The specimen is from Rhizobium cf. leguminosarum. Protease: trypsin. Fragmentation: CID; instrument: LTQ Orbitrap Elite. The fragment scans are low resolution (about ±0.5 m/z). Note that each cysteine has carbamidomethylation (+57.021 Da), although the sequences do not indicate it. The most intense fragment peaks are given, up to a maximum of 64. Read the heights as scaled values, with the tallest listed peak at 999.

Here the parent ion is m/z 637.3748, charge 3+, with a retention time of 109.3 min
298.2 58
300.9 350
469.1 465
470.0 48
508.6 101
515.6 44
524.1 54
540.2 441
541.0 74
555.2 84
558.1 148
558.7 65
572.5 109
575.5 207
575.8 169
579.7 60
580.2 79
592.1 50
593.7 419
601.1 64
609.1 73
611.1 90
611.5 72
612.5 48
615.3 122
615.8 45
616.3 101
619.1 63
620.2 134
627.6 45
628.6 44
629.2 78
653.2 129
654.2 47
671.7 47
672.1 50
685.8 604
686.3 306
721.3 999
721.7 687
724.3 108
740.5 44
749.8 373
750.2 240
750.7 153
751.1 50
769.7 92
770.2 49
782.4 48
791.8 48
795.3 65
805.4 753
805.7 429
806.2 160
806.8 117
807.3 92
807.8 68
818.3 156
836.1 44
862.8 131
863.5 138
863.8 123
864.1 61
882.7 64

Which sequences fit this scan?
HIPVLLDEVVAALAPAPGK
Reliability: 99%
Runners-up: none

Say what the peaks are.
300.9 → y3
469.1 → y5
540.2 → y6
653.2 → y7
724.3 → y8
795.3 → y9
508.6 → b9(2+)
558.1 → b10(2+)
593.7 → b11(2+)
629.2 → b12(2+)
685.8 → b13(2+)
721.3 → b14(2+)
769.7 → b15(2+)
805.4 → b16(2+)
620.2 → b12-H2O(2+)
470.0 → y5 iso1
541.0 → y6 iso1
654.2 → y7 iso1

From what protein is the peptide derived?
Ribosomal RNA small subunit methyltransferase H (rsmH, A0A7Y2R5R8, Rhizobium laguerreae), residues 19 to 37.